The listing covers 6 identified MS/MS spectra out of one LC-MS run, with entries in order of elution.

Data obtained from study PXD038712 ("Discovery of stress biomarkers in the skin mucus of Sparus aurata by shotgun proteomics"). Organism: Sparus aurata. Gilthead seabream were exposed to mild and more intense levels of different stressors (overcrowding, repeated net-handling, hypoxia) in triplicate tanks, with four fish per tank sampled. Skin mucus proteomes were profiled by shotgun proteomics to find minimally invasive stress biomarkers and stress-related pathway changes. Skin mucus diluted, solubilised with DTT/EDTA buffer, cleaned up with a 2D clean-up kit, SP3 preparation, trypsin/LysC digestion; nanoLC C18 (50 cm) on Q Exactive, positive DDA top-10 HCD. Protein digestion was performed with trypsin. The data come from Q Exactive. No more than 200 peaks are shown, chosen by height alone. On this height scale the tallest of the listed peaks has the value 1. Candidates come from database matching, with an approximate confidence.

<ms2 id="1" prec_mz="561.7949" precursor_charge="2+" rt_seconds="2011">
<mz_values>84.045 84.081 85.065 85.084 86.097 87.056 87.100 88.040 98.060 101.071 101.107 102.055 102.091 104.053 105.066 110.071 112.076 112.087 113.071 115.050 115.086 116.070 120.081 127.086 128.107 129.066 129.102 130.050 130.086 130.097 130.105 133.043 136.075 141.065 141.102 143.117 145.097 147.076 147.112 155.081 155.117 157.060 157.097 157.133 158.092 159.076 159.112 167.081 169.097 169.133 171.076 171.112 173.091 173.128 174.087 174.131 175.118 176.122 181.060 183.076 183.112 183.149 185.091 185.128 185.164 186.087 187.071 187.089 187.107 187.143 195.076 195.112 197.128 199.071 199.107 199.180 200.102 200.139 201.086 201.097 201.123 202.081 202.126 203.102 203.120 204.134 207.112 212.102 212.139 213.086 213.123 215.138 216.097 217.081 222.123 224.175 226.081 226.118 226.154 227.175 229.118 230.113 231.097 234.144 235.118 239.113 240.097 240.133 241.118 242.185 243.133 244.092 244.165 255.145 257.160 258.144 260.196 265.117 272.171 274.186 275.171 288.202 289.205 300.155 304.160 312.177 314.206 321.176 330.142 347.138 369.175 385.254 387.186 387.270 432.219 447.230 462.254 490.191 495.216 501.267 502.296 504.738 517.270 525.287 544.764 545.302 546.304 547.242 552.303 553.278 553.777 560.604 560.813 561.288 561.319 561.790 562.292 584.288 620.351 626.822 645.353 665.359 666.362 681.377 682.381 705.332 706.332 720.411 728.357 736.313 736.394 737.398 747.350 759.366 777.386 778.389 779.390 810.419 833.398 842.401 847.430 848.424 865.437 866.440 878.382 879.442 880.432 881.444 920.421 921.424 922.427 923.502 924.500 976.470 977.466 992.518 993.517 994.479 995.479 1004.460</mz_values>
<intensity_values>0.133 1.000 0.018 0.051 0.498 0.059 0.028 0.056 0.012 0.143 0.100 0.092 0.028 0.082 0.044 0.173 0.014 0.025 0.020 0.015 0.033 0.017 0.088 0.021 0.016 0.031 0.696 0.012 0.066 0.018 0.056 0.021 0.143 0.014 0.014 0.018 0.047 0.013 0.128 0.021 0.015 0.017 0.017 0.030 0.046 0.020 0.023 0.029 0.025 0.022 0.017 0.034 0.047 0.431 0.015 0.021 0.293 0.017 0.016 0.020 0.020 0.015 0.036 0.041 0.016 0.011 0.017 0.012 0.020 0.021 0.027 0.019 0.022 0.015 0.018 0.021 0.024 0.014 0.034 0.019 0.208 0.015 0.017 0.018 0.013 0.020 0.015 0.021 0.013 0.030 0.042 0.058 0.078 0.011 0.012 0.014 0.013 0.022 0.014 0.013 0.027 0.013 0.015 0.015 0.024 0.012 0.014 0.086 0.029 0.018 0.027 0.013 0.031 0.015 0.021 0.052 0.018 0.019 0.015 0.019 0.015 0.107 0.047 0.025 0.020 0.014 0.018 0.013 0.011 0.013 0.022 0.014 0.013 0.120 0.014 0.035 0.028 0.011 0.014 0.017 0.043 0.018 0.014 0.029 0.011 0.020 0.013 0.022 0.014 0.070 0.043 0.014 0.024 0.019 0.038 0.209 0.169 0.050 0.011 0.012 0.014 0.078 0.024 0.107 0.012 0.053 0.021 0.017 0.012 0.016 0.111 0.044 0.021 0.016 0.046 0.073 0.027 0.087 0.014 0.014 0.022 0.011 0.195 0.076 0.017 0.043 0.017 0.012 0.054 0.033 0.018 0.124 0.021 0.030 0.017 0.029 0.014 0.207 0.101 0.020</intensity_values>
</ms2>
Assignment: KEEAYDLVR
How sure: confident
Runners-up: none close
Elemental formula: C49H79N13O17
Theoretical neutral mass: 1121.5717 Da
Intensity explained: 43%
Matched peaks: y1 +R (175.118); y2 +V (274.186); y3 +L (387.270); y4 +D (502.296); y5 +Y (665.359); y6 +A (736.394); y7 +E (865.437); y8 +E (994.479); b2 +KE (258.144); b3 +E (387.186); b6 +AYD (736.313); y1-NH3 (158.092); y2-NH3 (257.160); y7-H2O (847.430); y8-H2O (976.470); b2-H2O (240.133); b2-NH3 (241.118); b3-H2O (369.175); a1 (101.107); prec-NH3^2 (553.278); prec^2 (561.790); imm. E-H2O (84.045); imm. K-NH3 (84.081); imm. L/I (86.097); imm. D (88.040); imm. E (102.055); imm. R-NH3 (112.087); imm. Y (136.075); imm. K-NH3 iso1 (85.084); imm. L/I iso1 (87.100); y1 iso1 (176.122); prec-NH3^2 iso1 (553.777); prec^2 iso1 (562.292); y5 iso1 (666.362); y6 iso1 (737.398); y7 iso1 (866.440); y8-H2O iso1 (977.466); y8 iso1 (995.479)

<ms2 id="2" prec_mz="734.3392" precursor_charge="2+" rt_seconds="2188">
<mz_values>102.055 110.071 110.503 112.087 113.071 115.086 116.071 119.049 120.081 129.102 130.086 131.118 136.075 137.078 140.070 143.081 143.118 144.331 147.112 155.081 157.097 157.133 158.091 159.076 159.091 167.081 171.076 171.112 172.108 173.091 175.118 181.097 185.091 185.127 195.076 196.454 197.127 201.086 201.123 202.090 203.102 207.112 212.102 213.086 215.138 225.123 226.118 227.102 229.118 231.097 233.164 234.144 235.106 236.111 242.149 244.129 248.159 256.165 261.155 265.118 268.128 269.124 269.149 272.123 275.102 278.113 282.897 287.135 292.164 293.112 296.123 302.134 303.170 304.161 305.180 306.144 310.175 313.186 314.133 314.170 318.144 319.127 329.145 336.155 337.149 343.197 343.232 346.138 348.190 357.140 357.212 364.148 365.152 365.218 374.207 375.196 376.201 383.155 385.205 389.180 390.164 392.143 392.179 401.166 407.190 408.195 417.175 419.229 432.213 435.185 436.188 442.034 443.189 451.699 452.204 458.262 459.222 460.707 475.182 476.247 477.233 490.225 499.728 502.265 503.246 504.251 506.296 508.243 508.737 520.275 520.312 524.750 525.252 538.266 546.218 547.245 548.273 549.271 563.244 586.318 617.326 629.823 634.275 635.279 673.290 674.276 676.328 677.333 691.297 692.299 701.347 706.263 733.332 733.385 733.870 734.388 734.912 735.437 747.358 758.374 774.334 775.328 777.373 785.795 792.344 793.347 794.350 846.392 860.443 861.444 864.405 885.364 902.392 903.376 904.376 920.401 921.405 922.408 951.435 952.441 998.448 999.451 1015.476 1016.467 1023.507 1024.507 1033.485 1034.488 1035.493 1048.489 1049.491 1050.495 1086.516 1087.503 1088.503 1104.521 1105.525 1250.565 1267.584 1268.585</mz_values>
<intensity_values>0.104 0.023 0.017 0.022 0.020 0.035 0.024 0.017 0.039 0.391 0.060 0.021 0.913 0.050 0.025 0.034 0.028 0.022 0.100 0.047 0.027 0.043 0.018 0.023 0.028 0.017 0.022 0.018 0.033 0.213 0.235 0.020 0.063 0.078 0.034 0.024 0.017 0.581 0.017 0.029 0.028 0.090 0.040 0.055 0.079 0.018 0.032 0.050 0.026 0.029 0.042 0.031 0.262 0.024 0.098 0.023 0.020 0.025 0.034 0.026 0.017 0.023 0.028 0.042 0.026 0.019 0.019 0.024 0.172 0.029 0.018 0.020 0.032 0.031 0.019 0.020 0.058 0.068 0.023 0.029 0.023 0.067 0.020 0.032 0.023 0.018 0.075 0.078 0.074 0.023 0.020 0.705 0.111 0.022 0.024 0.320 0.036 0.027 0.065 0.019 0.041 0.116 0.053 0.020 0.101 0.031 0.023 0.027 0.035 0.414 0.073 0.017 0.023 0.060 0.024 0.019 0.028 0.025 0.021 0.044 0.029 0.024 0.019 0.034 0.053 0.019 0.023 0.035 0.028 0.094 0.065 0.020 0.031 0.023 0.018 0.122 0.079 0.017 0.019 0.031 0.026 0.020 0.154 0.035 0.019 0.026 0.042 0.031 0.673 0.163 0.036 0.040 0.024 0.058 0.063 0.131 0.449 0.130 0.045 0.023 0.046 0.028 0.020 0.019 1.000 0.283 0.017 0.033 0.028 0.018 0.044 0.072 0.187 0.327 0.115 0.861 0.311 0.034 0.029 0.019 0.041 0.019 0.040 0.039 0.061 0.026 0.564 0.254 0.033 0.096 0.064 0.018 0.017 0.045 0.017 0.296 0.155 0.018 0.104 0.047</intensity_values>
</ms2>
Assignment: AEYALQTGSGDAER
How sure: confident
Runners-up: none close
Elemental formula: C60H94N18O25
Theoretical neutral mass: 1466.6638 Da
Intensity explained: 69%
Matched peaks: y1 +R (175.118); y2 +E (304.161); y3 +A (375.196); y4 +D (490.225); y5 +G (547.245); y6 +S (634.275); y7 +G (691.297); y8 +T (792.344); y9 +Q (920.401); y9^2 (460.707); y10 +L (1033.485); y11 +A (1104.521); y12 +Y (1267.584); b2 +AE (201.086); b3 +Y (364.148); b4 +A (435.185); b5 +L (548.273); b6 +Q (676.328); b7 +T (777.373); y1-NH3 (158.091); y2-NH3 (287.135); y7-H2O (673.290); y7-NH3 (674.276); y7-H2O^2 (337.149); y8-H2O (774.334); y9-H2O (902.392); y9-NH3 (903.376); y9-H2O^2 (451.699); y10-H2O (1015.476); y10-H2O^2 (508.243); y10-NH3^2 (508.737); y11-H2O (1086.516); y11-NH3 (1087.503); y12-NH3 (1250.565); b3-H2O (346.138); b4-H2O (417.175); a2 (173.091); a3 (336.155); a4 (407.190); a5 (520.275); internal AL-CO (157.133); internal TG (159.076); internal AL (185.127); internal YA-CO (207.112); internal YA (235.106); internal LQ (242.149); internal EY-CO (265.118); internal EY-H2O (275.102); internal EY (293.112); internal ALQ (313.186); internal LQT (343.197); internal YAL (348.190); internal YALQ (476.247); internal EYAL (477.233); imm. E (102.055); imm. R-NH3 (112.087); imm. Y (136.075); imm. Y iso1 (137.078); b2 iso1 (202.090); internal YA iso1 (236.111); b3 iso1 (365.152); y3 iso1 (376.201); a4 iso1 (408.195); b4 iso1 (436.188); y9-H2O^2 iso1 (452.204); b5 iso1 (549.271); y6 iso1 (635.279); b6 iso1 (677.333); y7 iso1 (692.299); y8 iso1 (793.347); y8 iso2 (794.350); y9-NH3 iso1 (904.376); y9 iso1 (921.405); y9 iso2 (922.408); y10 iso1 (1034.488); y10 iso2 (1035.493); y11-NH3 iso1 (1088.503); y11 iso1 (1105.525); y12 iso1 (1268.585)

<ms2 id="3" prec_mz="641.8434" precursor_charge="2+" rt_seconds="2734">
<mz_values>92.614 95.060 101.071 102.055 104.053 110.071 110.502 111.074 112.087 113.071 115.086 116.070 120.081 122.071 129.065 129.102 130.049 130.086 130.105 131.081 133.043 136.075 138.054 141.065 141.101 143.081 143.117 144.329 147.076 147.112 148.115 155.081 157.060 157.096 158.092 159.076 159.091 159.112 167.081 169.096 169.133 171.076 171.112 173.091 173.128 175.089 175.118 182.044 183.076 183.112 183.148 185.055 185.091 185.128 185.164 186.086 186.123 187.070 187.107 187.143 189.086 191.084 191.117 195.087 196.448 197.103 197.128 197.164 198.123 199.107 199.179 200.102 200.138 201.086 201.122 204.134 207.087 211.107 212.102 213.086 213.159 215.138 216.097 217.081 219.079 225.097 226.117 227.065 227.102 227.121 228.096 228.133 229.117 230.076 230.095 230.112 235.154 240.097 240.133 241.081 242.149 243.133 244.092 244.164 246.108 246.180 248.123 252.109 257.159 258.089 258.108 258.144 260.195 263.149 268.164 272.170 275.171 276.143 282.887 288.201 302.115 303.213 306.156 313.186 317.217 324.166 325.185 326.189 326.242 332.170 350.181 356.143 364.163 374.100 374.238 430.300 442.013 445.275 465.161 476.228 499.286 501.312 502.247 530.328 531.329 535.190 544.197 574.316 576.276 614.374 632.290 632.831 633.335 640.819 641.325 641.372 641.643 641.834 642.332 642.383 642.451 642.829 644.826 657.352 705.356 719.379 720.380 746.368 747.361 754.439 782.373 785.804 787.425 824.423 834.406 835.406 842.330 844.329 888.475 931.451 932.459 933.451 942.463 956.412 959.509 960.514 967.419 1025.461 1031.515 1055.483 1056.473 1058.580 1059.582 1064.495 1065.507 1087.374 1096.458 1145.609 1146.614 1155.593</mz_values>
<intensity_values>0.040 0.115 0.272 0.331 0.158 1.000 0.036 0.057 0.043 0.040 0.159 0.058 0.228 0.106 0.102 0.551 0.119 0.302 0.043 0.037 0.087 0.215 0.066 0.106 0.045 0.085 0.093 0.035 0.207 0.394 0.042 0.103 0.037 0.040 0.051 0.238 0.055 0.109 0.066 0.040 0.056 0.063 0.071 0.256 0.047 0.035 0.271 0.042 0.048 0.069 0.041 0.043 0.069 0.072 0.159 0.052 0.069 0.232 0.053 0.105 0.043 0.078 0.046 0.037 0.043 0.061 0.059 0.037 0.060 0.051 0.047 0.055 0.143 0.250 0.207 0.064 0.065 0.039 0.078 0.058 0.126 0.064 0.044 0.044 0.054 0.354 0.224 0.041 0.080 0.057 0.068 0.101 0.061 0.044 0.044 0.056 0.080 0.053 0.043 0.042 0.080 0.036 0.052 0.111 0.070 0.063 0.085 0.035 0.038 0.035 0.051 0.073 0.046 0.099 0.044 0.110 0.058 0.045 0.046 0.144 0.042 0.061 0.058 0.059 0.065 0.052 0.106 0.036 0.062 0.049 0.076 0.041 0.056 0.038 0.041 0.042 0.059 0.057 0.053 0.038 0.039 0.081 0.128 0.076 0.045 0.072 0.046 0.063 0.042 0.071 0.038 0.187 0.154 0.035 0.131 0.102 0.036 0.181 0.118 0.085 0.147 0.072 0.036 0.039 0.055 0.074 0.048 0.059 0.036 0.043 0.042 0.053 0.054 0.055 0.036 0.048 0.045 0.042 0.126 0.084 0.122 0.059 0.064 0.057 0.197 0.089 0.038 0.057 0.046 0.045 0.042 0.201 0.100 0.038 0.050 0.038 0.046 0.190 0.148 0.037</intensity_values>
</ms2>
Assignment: HSVATAADLELR
How sure: confident
Runners-up: none close
Elemental formula: C54H91N17O19
Theoretical neutral mass: 1281.6677 Da
Intensity explained: 26%
Matched peaks: y1 +R (175.118); y2 +L (288.201); y4 +LE (530.328); y7 +AAD (787.425); y8 +T (888.475); y9 +A (959.509); y10 +V (1058.580); y11 +S (1145.609); b2 +HS (225.097); b3 +V (324.166); y1-NH3 (158.092); b2-H2O (207.087); b3-H2O (306.156); a2 (197.103); prec-H2O^2 (632.831); prec^2 (641.834); internal SVA-H2O (240.133); internal AAD (258.108); internal SVA (258.144); imm. E (102.055); imm. H (110.071); imm. R-NH3 (112.087); imm. H iso1 (111.074); y4 iso1 (531.329); prec-H2O^2 iso1 (633.335); prec^2 iso1 (642.332); prec^2 iso2 (642.829); y9 iso1 (960.514); y10 iso1 (1059.582); y11 iso1 (1146.614)

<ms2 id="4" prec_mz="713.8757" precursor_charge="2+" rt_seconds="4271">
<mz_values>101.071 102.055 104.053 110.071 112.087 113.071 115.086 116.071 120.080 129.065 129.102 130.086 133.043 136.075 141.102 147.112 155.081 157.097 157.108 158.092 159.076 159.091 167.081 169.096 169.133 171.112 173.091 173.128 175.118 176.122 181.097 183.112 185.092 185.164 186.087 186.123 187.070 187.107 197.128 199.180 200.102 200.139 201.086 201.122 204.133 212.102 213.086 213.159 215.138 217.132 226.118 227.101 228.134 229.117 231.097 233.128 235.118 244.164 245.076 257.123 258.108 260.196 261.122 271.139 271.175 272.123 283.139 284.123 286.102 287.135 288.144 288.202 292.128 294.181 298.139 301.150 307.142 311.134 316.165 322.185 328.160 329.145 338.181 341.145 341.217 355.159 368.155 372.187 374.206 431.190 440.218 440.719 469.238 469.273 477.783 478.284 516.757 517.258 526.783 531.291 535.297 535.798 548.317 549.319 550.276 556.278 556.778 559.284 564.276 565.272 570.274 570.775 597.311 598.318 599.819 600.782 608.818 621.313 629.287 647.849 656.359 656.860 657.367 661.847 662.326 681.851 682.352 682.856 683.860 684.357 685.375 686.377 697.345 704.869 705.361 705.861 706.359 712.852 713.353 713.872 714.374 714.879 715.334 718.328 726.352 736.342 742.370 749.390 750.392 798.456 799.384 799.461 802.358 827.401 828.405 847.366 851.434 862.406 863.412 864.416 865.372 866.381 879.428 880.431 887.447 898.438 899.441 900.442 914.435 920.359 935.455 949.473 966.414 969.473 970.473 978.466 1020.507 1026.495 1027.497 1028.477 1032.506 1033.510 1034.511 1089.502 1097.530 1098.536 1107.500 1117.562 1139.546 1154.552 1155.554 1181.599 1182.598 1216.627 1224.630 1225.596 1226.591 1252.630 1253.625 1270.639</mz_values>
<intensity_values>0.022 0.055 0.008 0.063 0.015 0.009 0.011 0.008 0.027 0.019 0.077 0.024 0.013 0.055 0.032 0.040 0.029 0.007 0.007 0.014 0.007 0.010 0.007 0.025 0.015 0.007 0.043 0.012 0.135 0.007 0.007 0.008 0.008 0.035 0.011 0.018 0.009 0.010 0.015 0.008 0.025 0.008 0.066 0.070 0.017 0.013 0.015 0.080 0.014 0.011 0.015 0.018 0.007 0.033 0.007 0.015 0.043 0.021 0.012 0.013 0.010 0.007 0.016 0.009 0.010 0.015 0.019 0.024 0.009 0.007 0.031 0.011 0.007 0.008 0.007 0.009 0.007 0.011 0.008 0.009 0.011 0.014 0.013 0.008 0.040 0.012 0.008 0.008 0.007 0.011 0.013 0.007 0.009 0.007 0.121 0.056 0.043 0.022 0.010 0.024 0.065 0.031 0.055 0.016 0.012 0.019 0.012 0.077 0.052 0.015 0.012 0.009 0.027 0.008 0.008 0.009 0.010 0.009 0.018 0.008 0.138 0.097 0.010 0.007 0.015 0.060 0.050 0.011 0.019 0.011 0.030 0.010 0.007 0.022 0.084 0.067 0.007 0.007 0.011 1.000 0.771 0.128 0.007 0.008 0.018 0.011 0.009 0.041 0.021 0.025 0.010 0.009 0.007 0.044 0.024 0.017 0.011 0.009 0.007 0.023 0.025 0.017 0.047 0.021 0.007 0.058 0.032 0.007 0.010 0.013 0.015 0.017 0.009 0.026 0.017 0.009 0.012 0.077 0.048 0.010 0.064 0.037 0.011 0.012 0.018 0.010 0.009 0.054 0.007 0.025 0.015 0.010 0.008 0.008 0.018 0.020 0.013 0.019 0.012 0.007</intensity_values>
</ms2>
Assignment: DIEDRLHPYLR
How sure: confident
Runners-up: none close
Elemental formula: C63H99N19O19
Theoretical neutral mass: 1425.7365 Da
Intensity explained: 54%
Matched peaks: y1 +R (175.118); y2 +L (288.202); y4 +PY (548.317); y5 +H (685.375); y6 +L (798.456); y7^2 +R (477.783); y8^2 +D (535.297); y9^2 +E (599.819); y10^2 +I (656.359); b2 +DI (229.117); b5 +EDR (629.287); b6 +L (742.370); b7 +H (879.428); b7^2 (440.218); b9 +PY (1139.546); b9^2 (570.274); b10 +L (1252.630); y1-H2O (157.108); y1-NH3 (158.092); y2-NH3 (271.175); y4-NH3 (531.291); y7-NH3^2 (469.273); y8-NH3^2 (526.783); y9-NH3 (1181.599); y10-NH3^2 (647.849); b7-NH3 (862.406); a2 (201.122); a6 (714.374); a7 (851.434); a10 (1224.630); prec-H2O^2 (704.869); prec-NH3^2 (705.361); prec^2 (713.872); internal PYL (374.206); imm. E (102.055); imm. H (110.071); imm. R-NH3 (112.087); imm. Y (136.075); y1 iso1 (176.122); b7^2 iso1 (440.719); y7^2 iso1 (478.284); y8^2 iso1 (535.798); y4 iso1 (549.319); b9^2 iso1 (570.775); y10^2 iso1 (656.860); y10^2 iso2 (657.367); y5 iso1 (686.377); prec-NH3^2 iso1 (705.861); prec-NH3^2 iso2 (706.359); y6 iso1 (799.461); b7-NH3 iso1 (863.412); b7 iso1 (880.431); y9-NH3 iso1 (1182.598); b10 iso1 (1253.625)
Apparently also in the isolation window: AEAGAGAATEFQFR (2+), giving b2 (201.086); b3 (272.123); y2 (322.185); b4 (329.145); y4 (597.311); y5 (726.352); y6 (827.401); y7 (898.438); y8 (969.473); y9 (1026.495); y10 (1097.530); y11 (1154.552); y12 (1225.596)

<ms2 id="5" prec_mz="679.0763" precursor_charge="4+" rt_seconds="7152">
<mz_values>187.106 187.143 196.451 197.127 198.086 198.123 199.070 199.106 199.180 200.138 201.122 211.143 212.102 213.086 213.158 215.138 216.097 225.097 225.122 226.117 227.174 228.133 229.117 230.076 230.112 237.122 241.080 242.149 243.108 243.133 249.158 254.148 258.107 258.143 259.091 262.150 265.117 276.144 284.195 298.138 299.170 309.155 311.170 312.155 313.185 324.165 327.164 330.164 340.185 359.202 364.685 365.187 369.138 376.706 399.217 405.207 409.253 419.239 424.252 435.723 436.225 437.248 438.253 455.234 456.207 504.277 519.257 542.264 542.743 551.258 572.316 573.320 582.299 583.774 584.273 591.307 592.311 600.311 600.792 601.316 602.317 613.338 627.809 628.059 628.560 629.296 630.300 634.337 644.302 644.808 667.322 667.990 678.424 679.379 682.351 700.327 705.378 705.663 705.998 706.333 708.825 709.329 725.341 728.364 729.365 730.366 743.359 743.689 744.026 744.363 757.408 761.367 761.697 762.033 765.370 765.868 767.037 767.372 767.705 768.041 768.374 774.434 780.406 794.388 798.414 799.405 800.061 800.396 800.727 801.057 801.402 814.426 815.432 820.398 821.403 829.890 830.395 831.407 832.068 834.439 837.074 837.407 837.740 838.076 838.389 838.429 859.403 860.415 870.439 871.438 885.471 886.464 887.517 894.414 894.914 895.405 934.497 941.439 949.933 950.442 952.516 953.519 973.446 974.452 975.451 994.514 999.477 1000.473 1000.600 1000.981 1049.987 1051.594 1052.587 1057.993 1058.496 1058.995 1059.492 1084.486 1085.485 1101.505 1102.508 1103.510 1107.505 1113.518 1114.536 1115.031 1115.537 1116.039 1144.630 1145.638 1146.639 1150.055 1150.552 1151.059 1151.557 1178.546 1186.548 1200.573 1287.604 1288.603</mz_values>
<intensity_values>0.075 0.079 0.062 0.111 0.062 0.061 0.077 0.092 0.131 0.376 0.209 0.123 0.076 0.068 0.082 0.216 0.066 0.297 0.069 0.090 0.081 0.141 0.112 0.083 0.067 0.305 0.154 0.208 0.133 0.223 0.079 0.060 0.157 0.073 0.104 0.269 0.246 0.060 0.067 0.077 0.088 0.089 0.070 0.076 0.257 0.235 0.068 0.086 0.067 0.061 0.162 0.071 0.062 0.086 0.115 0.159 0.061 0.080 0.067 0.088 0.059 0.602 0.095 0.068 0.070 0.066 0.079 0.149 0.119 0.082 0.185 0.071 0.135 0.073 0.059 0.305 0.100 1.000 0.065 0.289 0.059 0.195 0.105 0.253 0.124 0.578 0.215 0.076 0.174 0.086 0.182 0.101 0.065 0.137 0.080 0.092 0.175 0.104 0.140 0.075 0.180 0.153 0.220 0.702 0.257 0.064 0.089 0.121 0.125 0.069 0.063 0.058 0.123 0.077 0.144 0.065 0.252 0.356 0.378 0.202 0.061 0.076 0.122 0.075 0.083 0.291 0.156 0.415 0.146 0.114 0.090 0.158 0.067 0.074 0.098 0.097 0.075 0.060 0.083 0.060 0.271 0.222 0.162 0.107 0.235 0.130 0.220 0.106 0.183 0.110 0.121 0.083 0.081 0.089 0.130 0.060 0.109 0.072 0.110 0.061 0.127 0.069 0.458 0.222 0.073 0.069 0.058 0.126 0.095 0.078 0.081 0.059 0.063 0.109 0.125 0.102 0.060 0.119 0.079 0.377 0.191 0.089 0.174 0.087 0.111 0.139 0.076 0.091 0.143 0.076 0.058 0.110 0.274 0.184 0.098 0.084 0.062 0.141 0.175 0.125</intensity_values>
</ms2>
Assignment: HSVIYPTQEELESVQNMVSHTER
How sure: confident
Runners-up: none close
Elemental formula: C115H181N33O41S
Theoretical neutral mass: 2712.2813 Da
Intensity explained: 37%
Matched peaks: y3 +TER (405.207); y4 +H (542.264); y5 +S (629.296); y6 +V (728.364); y6^2 (364.685); y7 +M (859.403); y8 +N (973.446); y9 +Q (1101.505); y9^2 (551.258); y10 +V (1200.573); y10^2 (600.792); y11 +S (1287.604); y11^2 (644.302); y12^2 +E (708.825); y13^2 +L (765.370); y14^2 +E (829.890); y15^2 +E (894.414); y22^4 (644.808); b2 +HS (225.097); b3 +V (324.165); b4 +I (437.248); b5 +Y (600.311); b7 +PT (798.414); y9-NH3 (1084.486); y9-NH3^2 (542.743); y16-NH3^2 (949.933); y20-H2O^2 (1186.548); b4-H2O (419.239); b5-H2O (582.299); b7-H2O (780.406); b9-H2O^2 (519.257); b10-H2O^2 (583.774); a4 (409.253); a5 (572.316); internal PTQ-H2O (309.155); internal LES-H2O (312.155); internal PTQ (327.164); internal LES (330.164); internal PTQE (456.207); y6^2 iso1 (365.187); b4 iso1 (438.253); a5 iso1 (573.320); b10-H2O^2 iso1 (584.273); b5 iso1 (601.316); b5 iso2 (602.317); y5 iso1 (630.300); y12^2 iso1 (709.329); y6 iso1 (729.365); y6 iso2 (730.366); y13^2 iso1 (765.868); y14^2 iso1 (830.395); y15^2 iso1 (894.914); y16-NH3^2 iso1 (950.442); y8 iso1 (974.452); y8 iso2 (975.451); y9-NH3 iso1 (1085.485); y9 iso1 (1102.508); y9 iso2 (1103.510); y11 iso1 (1288.603)

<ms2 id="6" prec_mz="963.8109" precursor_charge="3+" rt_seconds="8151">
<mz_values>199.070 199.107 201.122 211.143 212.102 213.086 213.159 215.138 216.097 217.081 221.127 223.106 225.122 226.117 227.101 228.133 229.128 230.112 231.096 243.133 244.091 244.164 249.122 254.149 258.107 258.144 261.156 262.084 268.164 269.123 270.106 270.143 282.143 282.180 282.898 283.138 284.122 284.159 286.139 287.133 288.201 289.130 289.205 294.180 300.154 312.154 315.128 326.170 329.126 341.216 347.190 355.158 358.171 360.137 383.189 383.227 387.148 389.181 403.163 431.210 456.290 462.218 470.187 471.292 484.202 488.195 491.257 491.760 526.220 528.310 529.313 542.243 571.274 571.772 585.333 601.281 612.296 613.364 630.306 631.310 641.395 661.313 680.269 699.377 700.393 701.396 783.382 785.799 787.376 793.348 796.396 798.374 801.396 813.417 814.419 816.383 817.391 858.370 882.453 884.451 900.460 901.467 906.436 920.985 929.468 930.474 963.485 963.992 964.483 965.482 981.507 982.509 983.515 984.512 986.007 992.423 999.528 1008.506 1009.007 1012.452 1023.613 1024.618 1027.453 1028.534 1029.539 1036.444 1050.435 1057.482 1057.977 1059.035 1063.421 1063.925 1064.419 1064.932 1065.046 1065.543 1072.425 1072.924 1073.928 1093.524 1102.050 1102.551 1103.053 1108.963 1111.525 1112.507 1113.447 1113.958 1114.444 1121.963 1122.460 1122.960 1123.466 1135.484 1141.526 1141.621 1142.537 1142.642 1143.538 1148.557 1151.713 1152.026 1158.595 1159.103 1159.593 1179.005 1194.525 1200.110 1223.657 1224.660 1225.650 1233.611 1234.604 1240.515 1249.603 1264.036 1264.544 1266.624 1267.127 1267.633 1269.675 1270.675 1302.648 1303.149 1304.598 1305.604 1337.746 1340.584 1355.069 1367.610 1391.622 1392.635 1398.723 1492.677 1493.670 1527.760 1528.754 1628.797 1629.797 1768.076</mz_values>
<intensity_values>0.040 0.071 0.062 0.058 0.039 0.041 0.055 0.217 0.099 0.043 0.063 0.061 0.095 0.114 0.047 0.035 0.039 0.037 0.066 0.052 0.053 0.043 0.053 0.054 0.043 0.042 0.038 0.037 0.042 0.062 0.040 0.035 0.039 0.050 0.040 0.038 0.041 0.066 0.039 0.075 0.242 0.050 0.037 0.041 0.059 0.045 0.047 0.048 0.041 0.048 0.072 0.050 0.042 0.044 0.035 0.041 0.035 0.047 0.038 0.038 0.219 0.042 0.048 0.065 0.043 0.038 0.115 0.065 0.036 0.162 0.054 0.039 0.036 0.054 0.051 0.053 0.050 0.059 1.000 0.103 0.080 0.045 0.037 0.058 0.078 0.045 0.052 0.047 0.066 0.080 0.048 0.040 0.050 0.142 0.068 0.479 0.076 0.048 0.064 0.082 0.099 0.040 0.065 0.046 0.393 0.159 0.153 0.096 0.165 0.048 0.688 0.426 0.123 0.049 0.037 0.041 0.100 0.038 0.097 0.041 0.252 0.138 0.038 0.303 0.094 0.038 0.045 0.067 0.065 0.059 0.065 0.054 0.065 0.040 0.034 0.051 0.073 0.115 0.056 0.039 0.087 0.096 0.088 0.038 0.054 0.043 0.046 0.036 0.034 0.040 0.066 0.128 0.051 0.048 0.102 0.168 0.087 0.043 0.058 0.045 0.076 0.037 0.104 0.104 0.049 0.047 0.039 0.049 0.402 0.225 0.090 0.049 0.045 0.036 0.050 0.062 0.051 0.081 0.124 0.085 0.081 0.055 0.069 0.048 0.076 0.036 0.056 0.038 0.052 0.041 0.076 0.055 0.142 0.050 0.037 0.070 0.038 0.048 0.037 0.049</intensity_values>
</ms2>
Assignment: ASQASELSFENNDVMDKPIISPLDLR
How sure: probable
Runners-up: none close
Elemental formula: C124H201N33O44S
Theoretical neutral mass: 2888.4226 Da
Intensity explained: 12%
Matched peaks: y2 +LR (288.201); y5 +PLD (613.364); y6 +S (700.393); y9 +PII (1023.613); y10 +K (1151.713); y19^2 (1102.050); y20^2 +L (1158.595); y22^2 +SE (1266.624); b3 +ASQ (287.133); b4 +A (358.171); b3-H2O (269.123); b3-NH3 (270.106); y2 iso1 (289.205); y6 iso1 (701.396); y9 iso1 (1024.618); y19^2 iso1 (1102.551); y19^2 iso2 (1103.053); y20^2 iso1 (1159.103); y22^2 iso1 (1267.127); y22^2 iso2 (1267.633)
Apparently also in the isolation window: VSLTEEQLVLWPADAEK (2+), giving y3 (347.190); y4 (462.218); y6 (630.306); b7 (787.376); y7 (816.383); b8 (900.460); y8 (929.468); b9 (999.528); y9 (1028.534); y10 (1141.621); y11 (1269.675); y12 (1398.723); y13 (1527.760)